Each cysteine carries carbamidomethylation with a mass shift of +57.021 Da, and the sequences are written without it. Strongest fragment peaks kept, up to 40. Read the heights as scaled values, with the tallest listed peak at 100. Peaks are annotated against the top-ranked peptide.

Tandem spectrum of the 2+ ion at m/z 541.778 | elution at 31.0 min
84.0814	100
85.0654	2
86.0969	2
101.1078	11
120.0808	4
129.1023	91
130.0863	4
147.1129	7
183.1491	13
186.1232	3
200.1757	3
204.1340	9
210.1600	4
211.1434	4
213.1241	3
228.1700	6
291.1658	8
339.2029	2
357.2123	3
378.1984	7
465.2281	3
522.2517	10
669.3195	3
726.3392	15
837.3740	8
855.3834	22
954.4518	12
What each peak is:
147.1129: y1 +K
204.1340: y2 +G
291.1658: y3 +S
378.1984: y4 +S
465.2281: y5 +S
522.2517: y6 +G
669.3195: y7 +F
726.3392: y8 +G
855.3834: y9 +E
954.4518: y10 +V
228.1700: b2 +KV
357.2123: b3 +E
129.1023: y1-H2O
130.0863: y1-NH3
186.1232: y2-H2O
837.3740: y9-H2O
210.1600: b2-H2O
211.1434: b2-NH3
339.2029: b3-H2O
101.1078: a1
200.1757: a2
84.0814: K-NH3 immonium
120.0808: F immonium
Potential peptides:
1. KVEGFGSSSGK, probability 0.99
Modified residues: none
Chemical formula: C46H75N13O17
Monoisotopic mass: 1081.5404 Da
Explained intensity: 95%
Backbone bonds with an ion: 10 of 10
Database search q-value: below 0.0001
Organism: Danio rerio
Measured neutral mass: 1081.541 Da

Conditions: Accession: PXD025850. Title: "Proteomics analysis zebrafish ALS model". In terms of species, the sample is from Danio rerio. Sample details: material: whole larvae; time: 6 days post fertilization. The digestion used trypsin. Instrument: Q Exactive.